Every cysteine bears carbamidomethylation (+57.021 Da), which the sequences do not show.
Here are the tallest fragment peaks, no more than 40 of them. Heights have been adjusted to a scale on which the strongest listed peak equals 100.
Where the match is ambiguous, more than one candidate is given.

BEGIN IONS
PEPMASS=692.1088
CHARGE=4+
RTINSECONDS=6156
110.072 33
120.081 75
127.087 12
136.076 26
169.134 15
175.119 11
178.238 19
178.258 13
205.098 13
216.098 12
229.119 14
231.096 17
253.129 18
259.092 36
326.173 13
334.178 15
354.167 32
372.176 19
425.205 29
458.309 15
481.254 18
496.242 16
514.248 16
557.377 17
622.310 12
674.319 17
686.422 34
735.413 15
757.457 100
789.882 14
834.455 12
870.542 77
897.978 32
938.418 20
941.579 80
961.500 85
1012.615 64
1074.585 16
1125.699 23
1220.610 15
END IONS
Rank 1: FGMNVTLAHPPEFHLLPEFIEQAK
ID confidence: 90%
Mods: none
Precursor mass error: +0.5 ppm
Matched intensity: 27%
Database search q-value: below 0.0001
Species: Moorella thermoacetica
Order taken from the database: F1-G2, M3-H9, P10-H14, P17-E18, F19-K24
Assigned peaks:
* 961.500 = y8
* 120.081 = immonium F
* 110.072 = immonium H
* 897.978 = y15++
* 481.254 = y8++
* 1074.585 = y9
* 735.413 = y6
* 789.882 = b14++
* 205.098 = b2
Probable co-eluting peptide: EELAALAEVIVAR (2+, m/z 692.40): y1 175.119, b2 259.092, b3 372.176, y4 458.309, b5 514.248, y5 557.377, y6 686.422, y7 757.457, y8 870.542, y9 941.579, y10 1012.615, y11 1125.699

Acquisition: This one is from Moorella thermoacetica ATCC 39073. Sample conditions: strain: ATCC 39073. Digestion was done with trypsin. Instrument and fragmentation method: Orbitrap Fusion Lumos, HCD.